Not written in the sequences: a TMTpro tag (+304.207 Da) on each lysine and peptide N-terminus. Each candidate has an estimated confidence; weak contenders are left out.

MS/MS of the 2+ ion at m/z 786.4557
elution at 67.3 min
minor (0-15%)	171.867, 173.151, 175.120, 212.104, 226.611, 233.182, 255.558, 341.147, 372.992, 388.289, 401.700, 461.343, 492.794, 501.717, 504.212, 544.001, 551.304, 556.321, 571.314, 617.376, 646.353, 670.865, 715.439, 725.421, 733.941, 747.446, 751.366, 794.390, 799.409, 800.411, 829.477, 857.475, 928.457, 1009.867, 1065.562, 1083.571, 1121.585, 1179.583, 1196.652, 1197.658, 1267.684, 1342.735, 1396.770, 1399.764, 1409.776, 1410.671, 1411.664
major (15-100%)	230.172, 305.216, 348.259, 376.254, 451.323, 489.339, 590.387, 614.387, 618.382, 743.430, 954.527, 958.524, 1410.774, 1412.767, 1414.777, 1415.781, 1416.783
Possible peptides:
1. AIEPNEYK - 99%
Elemental formula: C59[13C]14H116N12[15N]4O21
Cleavages seen: 7 of 7
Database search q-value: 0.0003
Species: Mus musculus
Neutral mass: 1570.897 Da
Residues the ladder does not order: none
Peak annotations: 451.32 -> y1, 614.39 -> y2, 743.43 -> y3, 857.48 -> y4, 954.53 -> y5, 1083.57 -> y6, 1196.65 -> y7, 376.25 -> b1, 489.34 -> b2, 618.38 -> b3, 715.44 -> b4, 829.48 -> b5, 958.52 -> b6, 1121.59 -> b7, 725.42 -> y3-H2O, 1065.56 -> y6-H2O, 348.26 -> a1, 461.34 -> a2, 590.39 -> a3, 212.10 -> int. PN, 341.15 -> int. EPN, 504.21 -> int. PNEY, 305.22 -> tag ion

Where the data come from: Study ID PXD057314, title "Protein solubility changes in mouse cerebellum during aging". Organism(s): Mus musculus. Experimental condition: run type: fraction series; material: cerebellum; fraction: 64. Cleavage enzyme: trypsin. Instrument and fragmentation method: Orbitrap Exploris 480, HCD.